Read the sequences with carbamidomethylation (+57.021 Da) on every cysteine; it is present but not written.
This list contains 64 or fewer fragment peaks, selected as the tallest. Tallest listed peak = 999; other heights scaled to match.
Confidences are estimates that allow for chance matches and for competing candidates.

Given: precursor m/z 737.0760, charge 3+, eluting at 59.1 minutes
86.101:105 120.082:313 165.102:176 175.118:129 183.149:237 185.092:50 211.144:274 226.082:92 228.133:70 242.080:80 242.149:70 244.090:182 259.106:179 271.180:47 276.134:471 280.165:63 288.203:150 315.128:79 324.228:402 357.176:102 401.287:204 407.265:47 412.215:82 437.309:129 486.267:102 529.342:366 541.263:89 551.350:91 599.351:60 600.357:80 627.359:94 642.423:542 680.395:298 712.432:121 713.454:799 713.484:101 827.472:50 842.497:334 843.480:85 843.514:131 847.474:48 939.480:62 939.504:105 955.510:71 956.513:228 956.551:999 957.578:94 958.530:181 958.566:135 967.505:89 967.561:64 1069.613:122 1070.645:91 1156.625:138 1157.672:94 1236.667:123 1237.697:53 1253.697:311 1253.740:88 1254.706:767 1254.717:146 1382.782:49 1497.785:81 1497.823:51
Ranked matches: {"FQPILLN(+0.98)EPSINEALQILR": "likely, 75%", "FQPILLNEPSINEALQILR with an M+1 precursor": "long shot, 15%"}
Protein: Chaperone protein ClpB (clpB, P71404); Residues: 330-348; Organism: Helicobacter pylori
Peak identities, taking the likeliest candidate: imm. F = 120.082, y1 = 175.118, int. PI-28 = 183.149, int. PS = 185.092, int. PI = 211.144, int. NE-18 = 226.082, int. IN = 228.133, int. LQ = 242.149, int. NE = 244.090, b2-17 = 259.106, y2-17 = 271.180, b2 = 276.134, y2 = 288.203, int. NEA = 315.128, int. PIL = 324.228, int. INE = 357.176, y3 = 401.287, int. PSIN = 412.215, int. PILL = 437.309, b4 = 486.267, y4 = 529.342, int. PSINE = 541.263, b5 = 599.351, y11^2 = 627.359, y5 = 642.423, b6 = 712.432, y6 = 713.454, b7 = 827.472, y7 = 842.497, b8-17 = 939.480, b8 = 956.513, y8 = 956.551, y17-18^2 = 958.530, y17^2 = 967.561, b11-17 = 1236.667, b11 = 1253.697, y11 = 1253.740, y12 = 1382.782, y13 = 1497.785

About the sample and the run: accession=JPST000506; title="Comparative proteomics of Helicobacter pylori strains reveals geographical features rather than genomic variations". Experimental condition: organism: Helicobacter pylori. Protein digestion was performed with trypsin.